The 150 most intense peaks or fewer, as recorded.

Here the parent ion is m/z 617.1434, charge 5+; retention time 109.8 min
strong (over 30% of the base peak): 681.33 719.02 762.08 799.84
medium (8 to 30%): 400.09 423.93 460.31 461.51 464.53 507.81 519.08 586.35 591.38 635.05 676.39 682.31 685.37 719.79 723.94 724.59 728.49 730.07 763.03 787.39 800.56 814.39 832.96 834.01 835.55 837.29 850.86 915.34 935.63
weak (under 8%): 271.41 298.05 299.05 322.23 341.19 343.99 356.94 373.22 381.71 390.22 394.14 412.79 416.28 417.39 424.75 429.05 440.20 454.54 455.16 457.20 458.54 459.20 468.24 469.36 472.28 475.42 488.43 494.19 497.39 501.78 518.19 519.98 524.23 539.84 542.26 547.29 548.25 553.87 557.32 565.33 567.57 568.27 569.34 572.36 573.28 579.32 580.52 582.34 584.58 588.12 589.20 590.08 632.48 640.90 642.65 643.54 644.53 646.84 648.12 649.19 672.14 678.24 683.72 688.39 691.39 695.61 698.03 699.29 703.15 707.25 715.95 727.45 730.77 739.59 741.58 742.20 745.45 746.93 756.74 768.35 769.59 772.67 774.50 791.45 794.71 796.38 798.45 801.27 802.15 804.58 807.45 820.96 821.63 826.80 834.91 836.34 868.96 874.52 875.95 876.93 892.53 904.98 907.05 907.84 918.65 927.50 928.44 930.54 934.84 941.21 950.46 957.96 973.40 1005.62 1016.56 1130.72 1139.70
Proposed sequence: VAEGTQVLELPFKGDDITMVLILPKPEK at M+1, probability 25%
Measured neutral mass: 3080.681 Da (M+1 peak)
Peaks accounted for:
- y3, 373.22
- y9^2+, 519.08
- b6, 586.35
- y11^2+, 635.05
- y18^3+, 681.33
- b7, 685.37
- y19^3+, 719.02
- y20^3+, 762.08
- b8, 798.45
- y21^3+, 799.84
- b16^2+, 850.86
- b9, 927.50

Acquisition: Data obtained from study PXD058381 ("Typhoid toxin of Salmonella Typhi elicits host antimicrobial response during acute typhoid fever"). Sample source (organism): Homo sapiens. Sample conditions: material: blood plasma, immunodepleted of 14 abundant proteins. The enzyme used for digestion was trypsin. MS2 spectra: CID, acquired on LTQ Orbitrap Elite. Fragments were measured at unit resolution, so match them within 0.5 m/z.